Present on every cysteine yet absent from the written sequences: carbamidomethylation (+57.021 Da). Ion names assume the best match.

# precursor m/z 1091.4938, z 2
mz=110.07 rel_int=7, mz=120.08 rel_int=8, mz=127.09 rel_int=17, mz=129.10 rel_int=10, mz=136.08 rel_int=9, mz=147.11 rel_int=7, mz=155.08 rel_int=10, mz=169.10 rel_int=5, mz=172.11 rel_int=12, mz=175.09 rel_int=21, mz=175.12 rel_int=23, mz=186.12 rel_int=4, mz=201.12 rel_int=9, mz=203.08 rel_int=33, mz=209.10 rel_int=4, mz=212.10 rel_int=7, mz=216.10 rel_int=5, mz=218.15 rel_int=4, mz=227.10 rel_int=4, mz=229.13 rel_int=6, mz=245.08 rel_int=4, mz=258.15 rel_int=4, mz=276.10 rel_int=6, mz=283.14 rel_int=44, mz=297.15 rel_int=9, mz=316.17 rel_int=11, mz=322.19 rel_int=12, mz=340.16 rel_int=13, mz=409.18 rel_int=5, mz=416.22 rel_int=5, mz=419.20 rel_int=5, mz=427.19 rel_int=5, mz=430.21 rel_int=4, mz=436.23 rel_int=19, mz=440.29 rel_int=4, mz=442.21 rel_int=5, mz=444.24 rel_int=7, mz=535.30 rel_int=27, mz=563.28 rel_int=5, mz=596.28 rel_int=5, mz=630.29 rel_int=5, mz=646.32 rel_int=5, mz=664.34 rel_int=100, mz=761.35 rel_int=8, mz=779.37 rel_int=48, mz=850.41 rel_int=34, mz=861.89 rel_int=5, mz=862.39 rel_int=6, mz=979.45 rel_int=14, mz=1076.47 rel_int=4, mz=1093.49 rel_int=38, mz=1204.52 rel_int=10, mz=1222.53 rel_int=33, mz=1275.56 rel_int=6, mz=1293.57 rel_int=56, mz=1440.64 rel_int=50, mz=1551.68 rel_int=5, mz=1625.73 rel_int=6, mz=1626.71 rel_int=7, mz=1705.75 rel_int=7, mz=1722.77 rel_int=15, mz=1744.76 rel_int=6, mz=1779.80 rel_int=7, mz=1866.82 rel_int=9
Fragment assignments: 175.12 y1 | 322.19 y2 | 436.23 y3 | 535.30 y4 | 664.34 y5 | 779.37 y6 | 850.41 y7 | 979.45 y8 | 1093.49 y9 | 1222.53 y10 | 1293.57 y11 | 1440.64 y12 | 1625.73 y14 | 1722.77 y15 | 861.89 y15²⁺ | 1779.80 y16 | 1866.82 y17 | 203.08 b2 | 316.17 b3 | 419.20 y3-NH3 | 646.32 y5-H2O | 761.35 y6-H2O | 1076.47 y9-NH3 | 1204.52 y10-H2O | 1275.56 y11-H2O | 1551.68 y13-NH3 | 1705.75 y15-NH3 | 442.21 b5-H2O | 596.28 b7-H2O | 175.09 a2 | 127.09 internal GP-CO | 155.08 internal GP | 201.12 internal LS | 212.10 internal GPG | 245.08 internal N[+0.9840]E | 258.15 internal LSG | 283.14 internal PGQ | 340.16 internal GPGQ | 430.21 internal PGQF | 630.29 internal PGQFAE | 120.08 Imm-F | 862.39 y15²⁺+i
Likeliest peptide: AMLSGPGQFAENEAN[+0.9840]EVNFR, probability 99%
Modified residues: deamidation on N15
Calculated monoisotopic mass: 2180.9797 Da
Precursor error: -3.0 ppm
Cleavages seen: 17 of 19
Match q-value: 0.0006

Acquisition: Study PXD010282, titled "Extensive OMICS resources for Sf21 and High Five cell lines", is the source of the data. Organisms in this study: Spodoptera frugiperda and Trichoplusia ni. Conditions of this sample: strain: Sf21; material: cells; extract: tryptic peptides, high pH reversed-phase prefractionated; method: MaxQuant Andromeda peak list, HCD FTMS. Proteins were cut into peptides with trypsin. Where isotope peaks gave a fragment's charge, it was converted to its singly charged m/z.